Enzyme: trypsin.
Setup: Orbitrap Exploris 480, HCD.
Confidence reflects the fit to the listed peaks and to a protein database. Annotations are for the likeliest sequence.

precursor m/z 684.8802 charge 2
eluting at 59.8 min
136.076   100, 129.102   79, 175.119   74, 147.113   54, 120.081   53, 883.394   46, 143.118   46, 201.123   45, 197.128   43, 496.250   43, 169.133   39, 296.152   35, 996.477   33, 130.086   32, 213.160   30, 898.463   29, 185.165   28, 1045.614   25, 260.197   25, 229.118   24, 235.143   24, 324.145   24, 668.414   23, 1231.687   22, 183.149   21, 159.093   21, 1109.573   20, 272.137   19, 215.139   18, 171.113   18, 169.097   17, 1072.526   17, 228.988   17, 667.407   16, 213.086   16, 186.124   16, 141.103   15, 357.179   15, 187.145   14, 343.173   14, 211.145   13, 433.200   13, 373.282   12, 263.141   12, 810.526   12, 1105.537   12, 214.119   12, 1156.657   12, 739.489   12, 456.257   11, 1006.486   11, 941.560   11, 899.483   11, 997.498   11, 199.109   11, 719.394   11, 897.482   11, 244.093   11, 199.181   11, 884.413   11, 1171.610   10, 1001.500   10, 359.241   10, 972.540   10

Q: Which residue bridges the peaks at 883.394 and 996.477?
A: The gap is 113.083, which matches leucine or isoleucine (L/I), residue mass 113.084.

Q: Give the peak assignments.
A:
147.113: y1 +K
260.197: y2 +I
373.282: y3 +L
1045.614: y9
1231.687: y10 +W
324.145: b2 +HW
883.394: b7
996.477: b8 +I
129.102: y1-18
130.086: y1-17
433.200: b7-18(2+)
296.152: a2
159.093: imm. W

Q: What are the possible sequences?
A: HWDTITEILIK - 99%

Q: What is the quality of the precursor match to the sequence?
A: Calculated m/z 684.8797 implies an error of +0.7 ppm.

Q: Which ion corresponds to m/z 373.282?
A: The identity of the m/z 373.282 peak is y3: the last 3 residues (LIK), charge 1+.

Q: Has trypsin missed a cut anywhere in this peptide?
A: No.

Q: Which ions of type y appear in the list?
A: y1, y2, y3, y9 and y10.